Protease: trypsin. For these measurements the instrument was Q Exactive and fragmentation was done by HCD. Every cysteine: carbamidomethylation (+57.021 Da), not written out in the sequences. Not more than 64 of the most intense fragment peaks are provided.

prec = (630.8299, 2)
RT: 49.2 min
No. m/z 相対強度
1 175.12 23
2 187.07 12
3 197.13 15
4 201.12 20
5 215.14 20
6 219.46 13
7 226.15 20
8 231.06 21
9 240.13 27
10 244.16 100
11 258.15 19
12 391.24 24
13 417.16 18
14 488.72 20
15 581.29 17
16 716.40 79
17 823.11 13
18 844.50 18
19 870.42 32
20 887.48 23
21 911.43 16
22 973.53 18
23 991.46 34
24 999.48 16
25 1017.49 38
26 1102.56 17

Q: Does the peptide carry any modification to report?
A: No, none.

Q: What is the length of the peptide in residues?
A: Residue count: 11.

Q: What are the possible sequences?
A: TGEEKPVEFPK (prob. 99%)

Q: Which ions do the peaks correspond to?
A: int GE 187.07; int PV 197.13; y2-H2O 226.15; int EK-H2O 240.13; y2 244.16; int EK 258.15; y3 391.24; b4 417.16; y6 716.40; y7 844.50; b8 870.42; y8 973.53; b9-H2O 999.48; b9 1017.49

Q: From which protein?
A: DNA ligase (ligA, O66880), residues 426 to 436.

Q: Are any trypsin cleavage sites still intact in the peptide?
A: No missed sites.

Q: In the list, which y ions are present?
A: y2, y3, y6, y7 and y8.

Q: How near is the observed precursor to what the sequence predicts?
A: Using the theoretical m/z of 630.8272, one obtains an error of +4.3 ppm.